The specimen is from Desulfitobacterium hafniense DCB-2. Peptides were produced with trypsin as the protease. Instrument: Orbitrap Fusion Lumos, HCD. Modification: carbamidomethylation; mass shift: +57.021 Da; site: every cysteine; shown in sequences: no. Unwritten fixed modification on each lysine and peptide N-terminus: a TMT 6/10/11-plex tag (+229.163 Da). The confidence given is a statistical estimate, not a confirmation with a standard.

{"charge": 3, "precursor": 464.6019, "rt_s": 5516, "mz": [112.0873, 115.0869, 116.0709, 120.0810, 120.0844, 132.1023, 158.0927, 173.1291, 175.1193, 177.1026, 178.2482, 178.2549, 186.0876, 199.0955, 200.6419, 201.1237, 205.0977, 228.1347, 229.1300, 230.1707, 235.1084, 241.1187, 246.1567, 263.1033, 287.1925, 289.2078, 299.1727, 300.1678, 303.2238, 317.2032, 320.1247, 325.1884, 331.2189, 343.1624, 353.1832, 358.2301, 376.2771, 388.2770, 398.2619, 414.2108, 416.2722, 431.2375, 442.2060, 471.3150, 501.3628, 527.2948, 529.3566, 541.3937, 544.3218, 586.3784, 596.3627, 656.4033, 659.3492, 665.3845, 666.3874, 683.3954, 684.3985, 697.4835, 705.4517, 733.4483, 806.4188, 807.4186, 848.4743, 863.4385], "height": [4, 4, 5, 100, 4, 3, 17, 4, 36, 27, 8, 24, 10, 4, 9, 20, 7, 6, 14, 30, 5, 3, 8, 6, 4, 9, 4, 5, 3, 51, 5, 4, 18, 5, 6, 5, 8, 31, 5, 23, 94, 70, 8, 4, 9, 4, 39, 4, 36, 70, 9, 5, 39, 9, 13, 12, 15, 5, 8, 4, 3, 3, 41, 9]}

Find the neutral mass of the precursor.
1390.784 Da [(m/z − 1.00728) × 3].

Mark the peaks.
y1 +R	175.1193
y2 +A	246.1567
y4 +NA	431.2375
y5 +I	544.3218
y6 +D	659.3492
y7 +F	806.4188
y8 +G	863.4385
b1 +S	317.2032
b2 +V	416.2722
b3 +I	529.3566
b4 +G	586.3784
b5 +F	733.4483
b6 +D	848.4743
y1-NH3	158.0927
y2-NH3	229.1300
y3-NH3	300.1678
y4-NH3	414.2108
y5-NH3	527.2948
b2-H2O	398.2619
a1	289.2078
a2	388.2770
a3	501.3628
a5	705.4517
int(GF-CO)	177.1026
int(NA)	186.0876
int(GF)	205.0977
int(IN)	228.1347
int(FD-CO)	235.1084
int(FD)	263.1033
int(INA)	299.1727
int(GFD)	320.1247
int(DIN)	343.1624
R-NH3 immonium	112.0873
F immonium	120.0810
whole tag	230.1707
y7 13C	807.4186

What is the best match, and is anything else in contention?
SVIGFDINAAR, 0.99

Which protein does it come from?
Nucleotide sugar dehydrogenase (Dhaf_4504, B8FWK7), residues 51 to 61.